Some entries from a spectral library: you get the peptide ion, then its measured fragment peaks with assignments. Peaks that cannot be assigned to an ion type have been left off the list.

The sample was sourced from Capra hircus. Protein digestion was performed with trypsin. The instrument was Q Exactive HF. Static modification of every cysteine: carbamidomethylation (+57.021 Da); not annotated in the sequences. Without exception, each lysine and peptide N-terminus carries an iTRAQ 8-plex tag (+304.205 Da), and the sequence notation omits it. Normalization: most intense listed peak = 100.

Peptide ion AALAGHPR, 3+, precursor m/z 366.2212
110.07  59 [imm. H]
112.09  4 [imm. R-NH3]
158.09  5 [y1-NH3]
167.09  10 [GH-CO internal]
175.12  21 [y1]
195.09  13 [GH internal]
205.12  9 [y3++]
233.63  6 [y4++]
235.12  6 [HP internal]
254.16  3 [y2-H2O]
255.14  30 [y2-NH3]
266.12  18 [AGH internal]
269.15  5 [y5++]
272.17  44 [y2]
348.25  8 [a1]
376.25  100 [b1]
379.21  3 [LAGH internal]
409.23  5 [y3]
419.29  15 [a2]
447.28  59 [b2]
466.25  29 [y4]
520.26  5 [y5-NH3]
532.37  4 [a3]
537.29  49 [y5]
560.37  7 [b3]
650.38  8 [y6]
721.42  3 [y7]
Certainty: secure